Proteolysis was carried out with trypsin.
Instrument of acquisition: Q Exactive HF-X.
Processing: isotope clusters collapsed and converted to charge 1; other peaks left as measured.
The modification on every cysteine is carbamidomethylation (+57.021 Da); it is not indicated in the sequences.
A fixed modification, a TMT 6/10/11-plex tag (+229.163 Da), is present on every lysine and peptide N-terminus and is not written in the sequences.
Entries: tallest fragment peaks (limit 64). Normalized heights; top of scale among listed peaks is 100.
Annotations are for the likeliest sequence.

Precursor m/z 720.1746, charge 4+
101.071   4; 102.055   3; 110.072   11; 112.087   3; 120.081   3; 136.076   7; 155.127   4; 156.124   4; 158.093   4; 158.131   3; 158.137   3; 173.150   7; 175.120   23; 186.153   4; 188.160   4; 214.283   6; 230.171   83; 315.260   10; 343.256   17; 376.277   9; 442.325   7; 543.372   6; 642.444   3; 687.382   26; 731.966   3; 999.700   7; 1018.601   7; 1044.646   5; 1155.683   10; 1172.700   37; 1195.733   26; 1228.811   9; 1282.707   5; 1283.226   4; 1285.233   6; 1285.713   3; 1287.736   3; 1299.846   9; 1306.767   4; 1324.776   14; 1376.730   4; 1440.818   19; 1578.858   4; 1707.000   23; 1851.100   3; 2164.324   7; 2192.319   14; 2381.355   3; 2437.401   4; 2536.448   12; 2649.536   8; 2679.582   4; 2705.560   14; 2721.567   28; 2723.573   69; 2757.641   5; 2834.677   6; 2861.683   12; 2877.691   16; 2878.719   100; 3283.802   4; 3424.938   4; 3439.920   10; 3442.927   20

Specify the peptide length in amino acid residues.
Residue count: 20.

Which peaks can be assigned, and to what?
175.12: y1
687.38: y7
1044.65: y8
1172.70: y9
1287.74: y10
1578.86: y12
343.26: b1
442.33: b2
543.37: b3
642.44: b4
999.70: b5
1228.81: b7
1299.85: b8
731.97: b9^2+
158.09: y1-17
1155.68: y9-17
315.26: a1
2877.69: precursor
101.07: immonium Q
112.09: immonium R-17
136.08: immonium Y
230.17: cleaved tag

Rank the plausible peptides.
* IVTVKTQAYQDQKPGTSGLR, 99%

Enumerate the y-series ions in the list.
y1, y7, y8, y9, y10 and y12.

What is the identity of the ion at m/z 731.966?
m/z: 731.966 | Ion: b9^2+ | Description: the first 9 residues (IVTVKTQAY), charge 2+